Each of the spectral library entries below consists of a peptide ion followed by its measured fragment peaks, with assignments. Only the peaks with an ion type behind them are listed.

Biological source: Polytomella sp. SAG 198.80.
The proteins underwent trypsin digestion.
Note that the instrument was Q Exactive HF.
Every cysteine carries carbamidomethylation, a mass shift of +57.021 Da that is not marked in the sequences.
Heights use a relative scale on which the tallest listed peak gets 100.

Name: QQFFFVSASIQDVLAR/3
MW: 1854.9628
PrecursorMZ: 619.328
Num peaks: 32
120.081 6 Imm-F
175.119 4 y1
213.160 1 internal-VL
240.098 3 b2-NH3
244.094 3 internal-QD
246.156 4 y2
257.123 2 b2
267.150 3 internal-FF-CO
295.144 3 internal-FF
328.187 3 internal-DVL
343.160 10 internal-QDV
359.241 4 y3
387.165 11 b3-NH3
399.226 3 y7-NH3^2
404.193 5 b3
456.246 12 internal-IQDV
458.308 29 y4
533.252 10 b4-H2O
534.238 12 b4-NH3
551.258 9 b4
573.337 43 y5
680.319 20 b5-H2O
681.293 8 b5-NH3
684.370 26 y6-NH3
698.335 25 b5
701.395 100 y6
780.375 8 b6-NH3
814.478 28 y7
866.410 9 b7-H2O
901.506 63 y8
972.535 9 y9
1059.574 37 y10
Confidence in the match: secure

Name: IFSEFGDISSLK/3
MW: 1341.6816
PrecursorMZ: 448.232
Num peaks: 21
102.055 2 Imm-E
120.080 63 Imm-F
129.101 12 y1-H2O
130.086 8 y1-NH3
147.112 16 y1
173.127 9 internal-IS-CO
199.070 3 internal-SE-H2O
201.122 14 internal-IS
207.110 18 internal-FS-CO
217.079 6 internal-SE
235.107 7 internal-FS
260.194 15 y2
261.158 23 b2
320.123 10 internal-FGD
330.179 16 b3-H2O
347.227 22 y3
364.148 19 internal-FSE
434.258 100 y4
459.220 24 b4-H2O
547.339 30 y5
719.388 45 y7
Confidence in the match: secure